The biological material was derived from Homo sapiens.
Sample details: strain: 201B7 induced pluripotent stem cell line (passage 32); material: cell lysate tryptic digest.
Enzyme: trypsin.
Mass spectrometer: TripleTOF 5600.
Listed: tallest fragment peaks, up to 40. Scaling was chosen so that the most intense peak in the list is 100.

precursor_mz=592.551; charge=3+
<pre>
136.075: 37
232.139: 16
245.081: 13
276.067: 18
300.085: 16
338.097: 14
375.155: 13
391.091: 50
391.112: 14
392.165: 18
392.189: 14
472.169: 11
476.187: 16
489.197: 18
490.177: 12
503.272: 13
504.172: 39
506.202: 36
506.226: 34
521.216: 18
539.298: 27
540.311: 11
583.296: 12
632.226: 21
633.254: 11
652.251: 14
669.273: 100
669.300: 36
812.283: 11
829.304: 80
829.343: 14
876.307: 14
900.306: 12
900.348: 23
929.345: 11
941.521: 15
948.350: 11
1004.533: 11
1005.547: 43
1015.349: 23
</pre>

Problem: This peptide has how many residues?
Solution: Its length is 14 residues.

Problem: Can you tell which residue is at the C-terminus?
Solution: R (arginine).

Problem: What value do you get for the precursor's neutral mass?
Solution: It comes to 1774.631 Da, via (m/z − 1.00728) × 3.

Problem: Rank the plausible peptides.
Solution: DC(cam)DLQEDAC(cam)YNC(cam)GR
Confidence: confident

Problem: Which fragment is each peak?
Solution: 136.075 [imm Y], 232.139 [y2], 276.067 [b2], 391.091 [b3], 392.165 [y3], 489.197 [y4-NH3], 504.172 [b4], 506.202 [y4], 632.226 [b5], 652.251 [y5-NH3], 669.273 [y5], 812.283 [y6-NH3], 829.304 [y6], 876.307 [b7], 900.348 [y7], 929.345 [b8-H2O], 1015.349 [y8]